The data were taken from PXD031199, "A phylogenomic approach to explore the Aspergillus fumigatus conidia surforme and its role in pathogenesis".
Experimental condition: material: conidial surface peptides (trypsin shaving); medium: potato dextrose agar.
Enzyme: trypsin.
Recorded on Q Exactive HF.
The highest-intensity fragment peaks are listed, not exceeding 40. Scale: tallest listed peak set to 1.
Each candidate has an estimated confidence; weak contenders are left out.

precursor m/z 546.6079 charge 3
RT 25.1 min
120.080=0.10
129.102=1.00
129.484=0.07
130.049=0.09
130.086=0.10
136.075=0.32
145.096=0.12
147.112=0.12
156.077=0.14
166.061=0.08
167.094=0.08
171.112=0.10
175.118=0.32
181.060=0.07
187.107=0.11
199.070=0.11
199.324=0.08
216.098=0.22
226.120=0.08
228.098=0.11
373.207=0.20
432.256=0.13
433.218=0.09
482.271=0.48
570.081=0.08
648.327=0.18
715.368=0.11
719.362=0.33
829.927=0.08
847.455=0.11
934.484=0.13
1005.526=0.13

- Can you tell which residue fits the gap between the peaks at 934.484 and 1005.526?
  A difference of 71.042 is observed; it matches alanine (A), residue mass 71.037.

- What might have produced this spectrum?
  SQTASSAASKASEGLSR, confident, 99%

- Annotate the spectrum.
  175.118 [y1] | 199.070 [b2-NH3] | 216.098 [b2] | 432.256 [y4] | 648.327 [y6] | 719.362 [y7] | 847.455 [y8] | 934.484 [y9] | 1005.526 [y10]

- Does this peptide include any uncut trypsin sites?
  1 missed, following K10.

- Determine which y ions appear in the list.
  y1, y4, y6, y7, y8, y9 and y10.

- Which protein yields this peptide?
  ATP synthase subunit g, mitochondrial (Aud_007940, A0A8E0V2H0, Aspergillus udagawae), residues 36 to 52 (other genes whose proteins hold it: 2).